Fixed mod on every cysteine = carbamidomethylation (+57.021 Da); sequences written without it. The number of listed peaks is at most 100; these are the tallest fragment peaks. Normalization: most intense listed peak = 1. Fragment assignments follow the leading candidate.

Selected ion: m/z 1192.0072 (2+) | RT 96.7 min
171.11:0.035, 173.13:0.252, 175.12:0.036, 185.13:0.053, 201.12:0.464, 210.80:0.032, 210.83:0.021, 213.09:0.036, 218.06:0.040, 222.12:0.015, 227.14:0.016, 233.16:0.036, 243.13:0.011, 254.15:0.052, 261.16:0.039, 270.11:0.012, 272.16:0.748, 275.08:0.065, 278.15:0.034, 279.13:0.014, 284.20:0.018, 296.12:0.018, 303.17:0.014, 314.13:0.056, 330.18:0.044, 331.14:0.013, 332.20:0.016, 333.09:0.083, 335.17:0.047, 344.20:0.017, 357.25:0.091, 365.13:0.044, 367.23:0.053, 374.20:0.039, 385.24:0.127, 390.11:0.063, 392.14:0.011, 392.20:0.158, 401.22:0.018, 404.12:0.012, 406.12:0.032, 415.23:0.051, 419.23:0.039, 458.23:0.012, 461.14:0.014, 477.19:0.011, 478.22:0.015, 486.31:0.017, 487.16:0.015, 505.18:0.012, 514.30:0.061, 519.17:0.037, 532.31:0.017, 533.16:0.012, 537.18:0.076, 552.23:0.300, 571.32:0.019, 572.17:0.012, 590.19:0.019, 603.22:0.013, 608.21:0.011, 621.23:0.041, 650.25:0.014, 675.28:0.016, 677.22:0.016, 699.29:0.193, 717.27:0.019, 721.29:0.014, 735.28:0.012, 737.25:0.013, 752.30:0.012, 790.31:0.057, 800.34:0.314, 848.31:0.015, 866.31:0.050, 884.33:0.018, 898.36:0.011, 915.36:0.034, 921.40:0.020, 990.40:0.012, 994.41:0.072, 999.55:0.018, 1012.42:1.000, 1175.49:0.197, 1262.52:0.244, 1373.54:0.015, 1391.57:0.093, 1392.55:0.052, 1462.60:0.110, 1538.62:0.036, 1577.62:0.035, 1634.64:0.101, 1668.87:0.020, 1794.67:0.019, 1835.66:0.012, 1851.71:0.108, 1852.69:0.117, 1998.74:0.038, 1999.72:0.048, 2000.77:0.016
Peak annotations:
171.11  VA internal
173.13  a2+
185.13  AL internal
201.12  b2+
213.09  PD internal
218.06  GC internal
233.16  LF-CO internal
254.15  b3-H2O+
261.16  LF internal
272.16  b3+
275.08  GCG internal
278.15  y2+
284.20  VAL internal
296.12  PDT-H2O internal
314.13  PDT internal
332.20  ALF internal
333.09  CGD internal
335.17  y3+
357.25  a4+
365.13  FGC internal
367.23  b4-H2O+
385.24  b4+
390.11  GCGD internal
392.20  y4+
404.12  CGDA internal
406.12  CGGM internal
514.30  b5-H2O+
532.31  b5+
552.23  y5+
571.32  b6-H2O+
621.23  PDTFC internal
699.29  y6+
800.34  y7+
921.40  b9+
994.41  y9-H2O+
1012.42  y9+
1175.49  y10+
1262.52  y11+
1373.54  y12-H2O+
1391.57  y12+
1462.60  y13+
1577.62  y14+
1634.64  y15+
1794.67  y16+
Top hit: TVALFGCGDAESYPDTFCGGMK
How sure: secure
PTMs: only the fixed ones
Formula: C102H151N25O35S3
Calculated monoisotopic mass: 2381.9967 Da
Matched intensity: 79%
Observed mass: 2382.000 Da
Order not fixed by the main ion series: T1-V2, P14-D15, M21-K22

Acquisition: Fecal proteins reduced (DTT), alkylated (iodoacetamide), SP3 bead clean-up, trypsin digestion, two peptide elution fractions; nanoLC on Acclaim PepMap C18 coupled via TriVersa NanoMate to Q Exactive HF, full MS 350-1550 m/z at 120,000 resolution, label-free. Proteins were cut into peptides with trypsin. For these measurements the instrument was Q Exactive HF.